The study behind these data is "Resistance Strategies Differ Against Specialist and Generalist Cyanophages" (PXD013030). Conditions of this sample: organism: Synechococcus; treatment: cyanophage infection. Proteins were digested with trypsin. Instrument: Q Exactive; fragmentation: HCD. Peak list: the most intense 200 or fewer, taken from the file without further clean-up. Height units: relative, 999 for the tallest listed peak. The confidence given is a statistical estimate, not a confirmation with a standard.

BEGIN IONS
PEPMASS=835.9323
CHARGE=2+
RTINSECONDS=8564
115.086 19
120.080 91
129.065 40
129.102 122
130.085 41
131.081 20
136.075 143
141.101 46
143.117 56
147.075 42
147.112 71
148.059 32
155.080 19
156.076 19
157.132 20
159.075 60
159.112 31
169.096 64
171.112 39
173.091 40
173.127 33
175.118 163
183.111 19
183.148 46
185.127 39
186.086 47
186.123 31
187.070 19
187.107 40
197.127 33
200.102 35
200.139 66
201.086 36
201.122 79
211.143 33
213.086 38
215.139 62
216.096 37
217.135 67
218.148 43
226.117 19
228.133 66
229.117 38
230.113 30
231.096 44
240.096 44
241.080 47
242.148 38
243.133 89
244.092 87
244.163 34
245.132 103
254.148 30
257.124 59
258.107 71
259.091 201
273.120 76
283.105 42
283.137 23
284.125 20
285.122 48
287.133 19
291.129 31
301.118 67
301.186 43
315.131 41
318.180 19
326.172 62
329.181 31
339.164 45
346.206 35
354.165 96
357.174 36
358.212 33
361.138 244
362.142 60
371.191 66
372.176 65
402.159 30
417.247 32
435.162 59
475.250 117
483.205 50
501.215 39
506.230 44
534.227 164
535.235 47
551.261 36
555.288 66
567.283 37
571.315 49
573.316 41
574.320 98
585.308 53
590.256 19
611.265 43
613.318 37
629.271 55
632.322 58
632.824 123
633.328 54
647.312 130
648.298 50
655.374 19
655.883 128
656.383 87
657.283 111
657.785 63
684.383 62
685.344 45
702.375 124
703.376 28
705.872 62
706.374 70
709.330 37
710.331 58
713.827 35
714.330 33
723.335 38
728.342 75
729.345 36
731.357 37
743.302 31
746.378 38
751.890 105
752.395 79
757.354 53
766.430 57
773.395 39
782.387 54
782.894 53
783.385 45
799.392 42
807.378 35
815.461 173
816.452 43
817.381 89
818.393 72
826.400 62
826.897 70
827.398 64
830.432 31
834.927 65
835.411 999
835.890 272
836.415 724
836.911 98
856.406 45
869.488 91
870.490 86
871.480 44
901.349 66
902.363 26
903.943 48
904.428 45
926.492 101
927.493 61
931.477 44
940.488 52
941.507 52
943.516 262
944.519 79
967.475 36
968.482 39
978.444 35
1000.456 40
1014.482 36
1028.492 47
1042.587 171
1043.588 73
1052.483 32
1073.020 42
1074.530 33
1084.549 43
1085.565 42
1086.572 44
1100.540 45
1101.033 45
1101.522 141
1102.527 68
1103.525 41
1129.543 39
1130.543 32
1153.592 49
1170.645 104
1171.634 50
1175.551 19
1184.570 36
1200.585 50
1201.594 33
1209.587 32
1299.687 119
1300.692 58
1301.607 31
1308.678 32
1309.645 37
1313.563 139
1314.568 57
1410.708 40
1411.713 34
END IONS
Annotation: 129.102 = y1-18, 130.085 = y1-17, 147.112 = y1, 200.139 = y2-18, 201.122 = y2-17, 218.148 = y2, 231.096 = a2, 241.080 = b2-18, 259.091 = b2, 329.181 = y3-17, 339.164 = int EQV-18, 346.206 = y3, 354.165 = b3-18, 357.174 = int EQV, 371.191 = int IEQ, 372.176 = b3, 475.250 = y4, 483.205 = b4-18, 501.215 = b4, 574.320 = y5, 611.265 = b5-18, 629.271 = b5, 685.344 = y6-17, 702.375 = y6, 703.376 = y6 iso1, 710.331 = b6-18, 728.342 = b6, 729.345 = b6 iso1, 815.461 = y7, 856.406 = b7, 926.492 = y8-17, 927.493 = y8-17 iso1, 943.516 = y8, 944.519 = y8 iso1, 1042.587 = y9, 1043.588 = y9 iso1, 1170.645 = y10, 1299.687 = y11, 1300.692 = y11 iso1
Peptide: EEIEQVQLQVEQAK, almost certain
Theoretical neutral mass: 1669.8523 Da
Error: -1.3 ppm
Share of listed intensity explained: 23%
Cleavages seen: 12 of 13
Precursor neutral mass: 1669.850 Da